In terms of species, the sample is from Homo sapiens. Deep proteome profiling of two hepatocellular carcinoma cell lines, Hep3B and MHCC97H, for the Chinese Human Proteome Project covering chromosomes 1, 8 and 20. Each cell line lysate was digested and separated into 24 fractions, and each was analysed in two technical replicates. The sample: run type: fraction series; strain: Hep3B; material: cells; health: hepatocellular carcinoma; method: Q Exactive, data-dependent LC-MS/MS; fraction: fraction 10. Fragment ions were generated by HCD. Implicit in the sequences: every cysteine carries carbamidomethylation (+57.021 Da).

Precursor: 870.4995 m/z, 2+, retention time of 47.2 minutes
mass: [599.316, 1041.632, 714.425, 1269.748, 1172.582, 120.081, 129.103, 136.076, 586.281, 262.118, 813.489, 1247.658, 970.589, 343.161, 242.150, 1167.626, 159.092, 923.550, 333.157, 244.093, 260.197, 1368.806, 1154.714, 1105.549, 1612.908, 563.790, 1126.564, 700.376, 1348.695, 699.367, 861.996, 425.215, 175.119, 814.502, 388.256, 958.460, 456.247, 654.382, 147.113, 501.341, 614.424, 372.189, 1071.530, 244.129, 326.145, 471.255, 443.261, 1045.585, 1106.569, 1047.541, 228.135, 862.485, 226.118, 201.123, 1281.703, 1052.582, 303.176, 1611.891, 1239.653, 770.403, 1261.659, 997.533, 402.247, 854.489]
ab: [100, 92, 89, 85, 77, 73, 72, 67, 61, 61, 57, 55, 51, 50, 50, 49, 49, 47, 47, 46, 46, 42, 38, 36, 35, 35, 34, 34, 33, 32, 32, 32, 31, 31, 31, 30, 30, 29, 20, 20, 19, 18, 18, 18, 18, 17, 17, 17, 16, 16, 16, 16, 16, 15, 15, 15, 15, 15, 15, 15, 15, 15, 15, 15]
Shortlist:
1) KDQVDIAVQELLQLK [0.99]
Modifications: none
Chemical formula: C77H134N20O25
Calculated monoisotopic mass: 1738.9829 Da
Intensity explained: 41%
Cleavages seen: 13 of 14
From protein: Bifunctional glutamate/proline--tRNA ligase (EPRS1, P07814)
Residues: 925-939
Species: Homo sapiens
Measured neutral mass: 1738.984 Da
Residues whose order the peaks leave open: V8-Q9
Explained peaks: y1 at 147.11 | y2 at 260.20 | y3 at 388.26 | y4 at 501.34 | y5 at 614.42 | y8 at 970.59 | y9 at 1041.63 | y10 at 1154.71 | y11 at 1269.75 | y12 at 1368.81 | y14 at 1611.89 | b2 at 244.13 | b3 at 372.19 | b4 at 471.26 | b5 at 586.28 | b6 at 699.37 | b7 at 770.40 | b9 at 997.53 | b10 at 1126.56 | b10(2+) at 563.79 | b11 at 1239.65 | y1-H2O at 129.10 | y7-NH3 at 854.49 | b2-H2O at 226.12 | a4 at 443.26 | parent-NH3(2+) at 862.00 | int DQV at 343.16 | int QVDI at 456.25